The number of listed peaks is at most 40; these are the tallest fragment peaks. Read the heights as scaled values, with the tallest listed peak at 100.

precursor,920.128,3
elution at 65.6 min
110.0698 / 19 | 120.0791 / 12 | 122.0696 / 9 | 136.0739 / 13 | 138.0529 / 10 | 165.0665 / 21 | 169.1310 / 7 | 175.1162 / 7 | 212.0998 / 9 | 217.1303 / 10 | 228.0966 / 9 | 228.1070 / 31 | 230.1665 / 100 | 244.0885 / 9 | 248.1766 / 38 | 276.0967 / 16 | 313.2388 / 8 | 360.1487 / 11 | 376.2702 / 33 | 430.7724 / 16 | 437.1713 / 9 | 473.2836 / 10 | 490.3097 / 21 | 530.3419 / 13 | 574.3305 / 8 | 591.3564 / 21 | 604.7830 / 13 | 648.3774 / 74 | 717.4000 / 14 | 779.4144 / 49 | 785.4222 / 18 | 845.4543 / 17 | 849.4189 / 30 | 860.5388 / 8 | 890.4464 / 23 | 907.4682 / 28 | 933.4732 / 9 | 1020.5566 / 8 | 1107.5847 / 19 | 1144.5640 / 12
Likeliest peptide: M[Oxidation]QTDK[TMT6plex]PFDQTTISLQMGTNK[TMT6plex]
Match probability: 0.99
Other contenders: n/a
Modified residues: oxidation on M1, a TMT 6/10/11-plex tag on K5 and a TMT 6/10/11-plex tag on K20; Intensity explained: 68%; Backbone bonds with an ion: 11 of 19; Neutral mass: 2757.362 Da; Residues the ladder does not order: M1-Q2, T3-K5, P6-D8, Q9-I12
Matched peaks:
110.0698 / 19 "unassigned" | 120.0791 / 12 "Imm-F" | 122.0696 / 9 "unassigned" | 136.0739 / 13 "unassigned" | 138.0529 / 10 "unassigned" | 165.0665 / 21 "unassigned" | 169.1310 / 7 "unassigned" | 175.1162 / 7 "unassigned" | 212.0998 / 9 "b2-CH4SO" | 217.1303 / 10 "unassigned" | 228.0966 / 9 "unassigned" | 228.1070 / 31 "unassigned" | 230.1665 / 100 "intact tag" | 244.0885 / 9 "internal DQ" | 248.1766 / 38 "unassigned" | 276.0967 / 16 "b2" | 313.2388 / 8 "unassigned" | 360.1487 / 11 "internal PFD" | 376.2702 / 33 "y1" | 430.7724 / 16 "unassigned" | 437.1713 / 9 "unassigned" | 473.2836 / 10 "y2-NH3" | 490.3097 / 21 "y2" | 530.3419 / 13 "unassigned" | 574.3305 / 8 "y3-NH3" | 591.3564 / 21 "y3" | 604.7830 / 13 "b8++" | 648.3774 / 74 "y4" | 717.4000 / 14 "internal DK[TMT6plex]PF" | 779.4144 / 49 "y5" | 785.4222 / 18 "b5-CH4SO" | 845.4543 / 17 "unassigned" | 849.4189 / 30 "b5" | 860.5388 / 8 "unassigned" | 890.4464 / 23 "y6-NH3" | 907.4682 / 28 "y6" | 933.4732 / 9 "unassigned" | 1020.5566 / 8 "y7" | 1107.5847 / 19 "y8" | 1144.5640 / 12 "b8-CH4SO"

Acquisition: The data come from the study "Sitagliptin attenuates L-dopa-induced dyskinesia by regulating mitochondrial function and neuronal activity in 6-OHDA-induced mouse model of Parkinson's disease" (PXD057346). Sample origin: Mus musculus. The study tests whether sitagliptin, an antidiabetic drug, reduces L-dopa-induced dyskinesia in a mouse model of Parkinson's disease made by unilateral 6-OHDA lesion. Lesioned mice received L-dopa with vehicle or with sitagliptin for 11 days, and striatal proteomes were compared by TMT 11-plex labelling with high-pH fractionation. Striatal proteins digested on S-Trap with trypsin/LysC, TMT 11-plex labelled, pooled, high-pH reversed-phase fractionated into 24 fractions; nanoLC on C18 with Orbitrap Exploris 240 plus FAIMS Pro (CV -45/-60), HCD MS/MS. Digestion of the proteins employed trypsin. How were the spectra acquired? On Orbitrap Exploris 240, using HCD.